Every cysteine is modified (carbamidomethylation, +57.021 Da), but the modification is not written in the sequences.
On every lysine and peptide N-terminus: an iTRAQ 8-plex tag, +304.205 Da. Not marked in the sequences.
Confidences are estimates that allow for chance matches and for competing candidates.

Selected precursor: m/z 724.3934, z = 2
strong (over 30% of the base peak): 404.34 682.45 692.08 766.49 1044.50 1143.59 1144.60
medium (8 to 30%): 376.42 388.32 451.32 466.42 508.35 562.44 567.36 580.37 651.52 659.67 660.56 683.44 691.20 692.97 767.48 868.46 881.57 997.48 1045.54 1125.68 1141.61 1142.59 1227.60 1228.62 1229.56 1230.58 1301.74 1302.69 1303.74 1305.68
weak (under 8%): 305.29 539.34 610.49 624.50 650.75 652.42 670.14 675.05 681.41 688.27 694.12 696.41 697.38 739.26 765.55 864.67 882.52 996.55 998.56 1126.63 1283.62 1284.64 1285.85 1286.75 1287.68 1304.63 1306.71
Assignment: VYDGEEK
Conf.: confident, 99%
Modified residues: only the fixed ones
Theoretical neutral mass: 1446.7816 Da
Precursor mass error: -6.4 ppm
Matched intensity: 44%
Bonds covered: 5 of 6
Order not fixed by the main ion series: G4-E5
Annotated peaks: 682.45 -> b3, 766.49 -> y4, 1044.50 -> y6, 404.34 -> b1, 683.44 -> b3+i, 451.32 -> y1, 1045.54 -> y6+i, 881.57 -> y5, 868.46 -> b5, 767.48 -> y4+i, 997.48 -> b6, 567.36 -> b2, 580.37 -> y2, 376.42 -> a1, 562.44 -> y2-H2O, 882.52 -> y5+i, 998.56 -> b6+i, 539.34 -> a2

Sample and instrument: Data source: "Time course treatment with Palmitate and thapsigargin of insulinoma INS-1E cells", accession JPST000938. The origin of the sample is Rattus rattus. Proteins were subjected to digestion with trypsin. Instrument: LTQ Orbitrap Velos, CID. Expect fragment mass errors of up to 0.5 m/z.